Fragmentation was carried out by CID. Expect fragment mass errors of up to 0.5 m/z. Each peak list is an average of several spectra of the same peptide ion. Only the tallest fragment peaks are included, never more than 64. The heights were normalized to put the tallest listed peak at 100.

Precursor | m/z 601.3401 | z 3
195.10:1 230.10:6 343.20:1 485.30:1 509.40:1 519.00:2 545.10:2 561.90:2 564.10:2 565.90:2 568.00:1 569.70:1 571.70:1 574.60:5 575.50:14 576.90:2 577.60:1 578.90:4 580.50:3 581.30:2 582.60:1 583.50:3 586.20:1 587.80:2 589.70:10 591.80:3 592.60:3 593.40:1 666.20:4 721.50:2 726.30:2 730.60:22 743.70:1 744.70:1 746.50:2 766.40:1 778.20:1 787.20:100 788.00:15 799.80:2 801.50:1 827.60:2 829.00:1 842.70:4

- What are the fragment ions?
  746.50 is y6, 666.20 is y12^2+, 730.60 is y13^2+ +E, 787.20 is y14^2+ +I, 230.10 is b2 +TQ, 592.60 is y11-H2O^2+, 721.50 is y13-H2O^2+, 576.90 is b11-H2O^2+

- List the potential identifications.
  {"TQIEELAASINFPLKK": 0.99}

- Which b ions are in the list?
  b2.

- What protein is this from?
  Probable CAAX prenyl protease 1 (SPAC3H1.05, Q10071), residues 270 to 285.

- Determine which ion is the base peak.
  What appears at m/z 787.20 is y14^2+, namely the last 14 residues (IEELAASINFPLKK), charge 2+.

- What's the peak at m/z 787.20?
  The m/z 787.20 peak is y14^2+, meaning the last 14 residues (IEELAASINFPLKK), charge 2+.